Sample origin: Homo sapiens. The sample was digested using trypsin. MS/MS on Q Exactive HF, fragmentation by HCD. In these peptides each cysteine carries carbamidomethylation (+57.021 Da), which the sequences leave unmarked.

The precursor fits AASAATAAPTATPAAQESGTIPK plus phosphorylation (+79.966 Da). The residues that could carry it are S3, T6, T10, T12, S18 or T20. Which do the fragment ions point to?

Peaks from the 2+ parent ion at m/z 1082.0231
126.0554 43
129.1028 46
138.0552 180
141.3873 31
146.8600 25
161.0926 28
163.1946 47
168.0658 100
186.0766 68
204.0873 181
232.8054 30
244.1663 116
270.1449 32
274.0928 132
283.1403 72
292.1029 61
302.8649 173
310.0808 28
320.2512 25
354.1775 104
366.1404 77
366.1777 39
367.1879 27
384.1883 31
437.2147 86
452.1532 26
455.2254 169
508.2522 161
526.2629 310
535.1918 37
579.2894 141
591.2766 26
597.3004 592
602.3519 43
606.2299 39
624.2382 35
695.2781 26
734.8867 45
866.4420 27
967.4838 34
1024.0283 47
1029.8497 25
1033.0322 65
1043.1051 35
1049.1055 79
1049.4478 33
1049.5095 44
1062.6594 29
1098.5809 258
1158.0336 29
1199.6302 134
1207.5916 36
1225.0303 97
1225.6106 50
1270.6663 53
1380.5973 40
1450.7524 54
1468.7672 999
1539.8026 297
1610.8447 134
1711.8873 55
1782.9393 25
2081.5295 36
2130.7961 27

The evidence from b3 at 310.0808, b5 at 452.1532 and y18 at 1711.8873 fits S3 and not T6. There is a fit between y15 at 1468.7672, y16 at 1539.8026 and y17 at 1610.8447 and S3, and none between y15 at 1468.7672, y16 at 1539.8026 and y17 at 1610.8447 and T10. The fragment evidence, y12 at 1199.6302, y15 at 1468.7672 and y16 at 1539.8026, agrees with S3 but not with T12. Result: site S3, AAS(ph)AATAAPTATPAAQESGTIPK.

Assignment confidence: firm
Peak assignments: 244.1663 (y2) | 602.3519 (y6) | 1098.5809 (y11) | 1199.6302 (y12) | 1270.6663 (y13) | 1468.7672 (y15) | 734.8867 (y15^2) | 1539.8026 (y16) | 1610.8447 (y17) | 1711.8873 (y18) | 1782.9393 (y19) | 310.0808 (b3) | 452.1532 (b5) | 624.2382 (b7) | 695.2781 (b8) | 129.1028 (y1-H2O) | 1450.7524 (y15-H2O) | 283.1403 (b4-H3PO4) | 354.1775 (b5-H3PO4) | 455.2254 (b6-H3PO4) | 535.1918 (b6-H2O) | 526.2629 (b7-H3PO4) | 606.2299 (b7-H2O) | 597.3004 (b8-H3PO4) | 866.4420 (b11-H3PO4) | 967.4838 (b12-H3PO4) | 1033.0322 (parent-H3PO4^2) | 270.1449 (int. APT)